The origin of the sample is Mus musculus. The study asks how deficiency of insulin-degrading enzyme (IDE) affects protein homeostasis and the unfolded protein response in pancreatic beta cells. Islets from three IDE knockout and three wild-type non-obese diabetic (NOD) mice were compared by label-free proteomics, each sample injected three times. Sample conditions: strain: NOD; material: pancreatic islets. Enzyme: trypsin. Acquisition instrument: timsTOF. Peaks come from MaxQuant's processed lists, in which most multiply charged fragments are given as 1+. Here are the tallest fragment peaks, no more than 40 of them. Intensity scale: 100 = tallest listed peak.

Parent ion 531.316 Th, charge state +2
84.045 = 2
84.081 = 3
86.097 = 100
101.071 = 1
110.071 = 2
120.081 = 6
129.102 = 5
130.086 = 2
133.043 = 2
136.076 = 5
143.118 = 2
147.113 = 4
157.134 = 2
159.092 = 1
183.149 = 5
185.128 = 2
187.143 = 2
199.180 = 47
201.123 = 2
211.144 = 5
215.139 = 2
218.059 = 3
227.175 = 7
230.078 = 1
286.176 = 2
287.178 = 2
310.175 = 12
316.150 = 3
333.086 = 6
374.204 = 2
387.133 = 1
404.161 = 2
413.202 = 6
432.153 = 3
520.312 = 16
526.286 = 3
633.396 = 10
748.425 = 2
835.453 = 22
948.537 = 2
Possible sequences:
1. LISDLPIYK [uncertain]
2. LISDLPLYK [uncertain]
Observed mass: 1060.617 Da
Fragment matches (first sequence): 147.113 (y1+) | 310.175 (y2+) | 520.312 (y4+) | 633.396 (y5+) | 748.425 (y6+) | 835.453 (y7+) | 948.537 (y8+) | 227.175 (b2+) | 129.102 (y1-H2O+) | 130.086 (y1-NH3+) | 199.180 (a2+) | 183.149 (int(LP-CO)) | 201.123 (int(IS)) | 211.144 (int(LP)) | 316.150 (int(ISD)) | 374.204 (int(PIY)) | 413.202 (int(SDLP)) | 84.081 (K-NH3 immonium) | 86.097 (L/I immonium) | 136.076 (Y immonium)